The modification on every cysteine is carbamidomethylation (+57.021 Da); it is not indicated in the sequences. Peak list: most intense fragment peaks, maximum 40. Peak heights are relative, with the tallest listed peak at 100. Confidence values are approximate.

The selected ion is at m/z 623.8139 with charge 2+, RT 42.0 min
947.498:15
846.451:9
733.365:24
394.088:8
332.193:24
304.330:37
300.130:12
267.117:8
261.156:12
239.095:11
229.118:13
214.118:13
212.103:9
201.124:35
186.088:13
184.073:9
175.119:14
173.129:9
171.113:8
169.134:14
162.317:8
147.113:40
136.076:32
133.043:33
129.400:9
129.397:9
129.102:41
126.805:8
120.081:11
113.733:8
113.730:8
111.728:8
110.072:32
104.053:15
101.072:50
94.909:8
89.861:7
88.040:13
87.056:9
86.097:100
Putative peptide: NGQTLCQLANK - 99%
Mods: only the fixed ones; Theoretical neutral mass: 1245.6136 Da; Mass error: -0.3 ppm; Intensity explained: 50%; Backbone bonds with an ion: 6 of 10
Explained peaks: 86.097 -> imm. L/I; 101.072 -> imm. Q; 129.102 -> y1-H2O; 147.113 -> y1; 133.043 -> imm. C(cam); 733.365 -> y6; 332.193 -> y3; 947.498 -> y8; 300.130 -> b3; 261.156 -> y2; 87.056 -> a1; 846.451 -> y7

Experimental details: The protease used was trypsin. Tandem mass spectra were obtained on Q Exactive.